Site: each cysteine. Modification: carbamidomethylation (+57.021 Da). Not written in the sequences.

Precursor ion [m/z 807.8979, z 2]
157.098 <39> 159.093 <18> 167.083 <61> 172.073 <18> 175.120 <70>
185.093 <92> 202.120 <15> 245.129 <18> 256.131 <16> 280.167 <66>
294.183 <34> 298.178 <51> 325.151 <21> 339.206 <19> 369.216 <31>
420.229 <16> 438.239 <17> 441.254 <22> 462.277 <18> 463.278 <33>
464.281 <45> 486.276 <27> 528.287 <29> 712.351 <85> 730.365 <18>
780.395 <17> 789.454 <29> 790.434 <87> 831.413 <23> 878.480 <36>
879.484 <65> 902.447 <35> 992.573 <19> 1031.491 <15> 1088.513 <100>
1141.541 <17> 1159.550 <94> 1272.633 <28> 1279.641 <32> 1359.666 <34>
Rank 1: SAPSLAGEATW(ox)SFFK
Probability: 90%
Could also be: -
Calculated mass: 1613.7726 Da
Mass error: +5.4 ppm
Cleavages seen: 11 of 14
Residues the ladder does not order: S1-P3, F14-K15
Labelled peaks: internal-PS-CO 157.098, imm(W) 159.093, internal-PS-H2O 167.083, internal-PS 185.093, b3 256.131, internal-PSL-H2O 280.167, y2 294.183, internal-PSL 298.178, b4-H2O 325.151, internal-APSL 369.216, b5-H2O 438.239, y3 441.254, y4 528.287, y5-H2O 712.351, y5 730.365, y6 831.413, y7 902.447, y8 1031.491, y9 1088.513, y10-H2O 1141.541, y10 1159.550, y11 1272.633, y12 1359.666

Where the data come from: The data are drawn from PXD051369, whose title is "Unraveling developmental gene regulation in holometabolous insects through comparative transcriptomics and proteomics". The biological material was derived from Bombyx mori. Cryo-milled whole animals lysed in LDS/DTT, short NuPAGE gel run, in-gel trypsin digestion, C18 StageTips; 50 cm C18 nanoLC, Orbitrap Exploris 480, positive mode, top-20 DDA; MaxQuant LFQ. Sample details: material: whole animal; time: egg, freshly laid (white); stage: egg. Proteins were cut into peptides with trypsin. Fragment spectra were generated by HCD and measured on Orbitrap Exploris 480.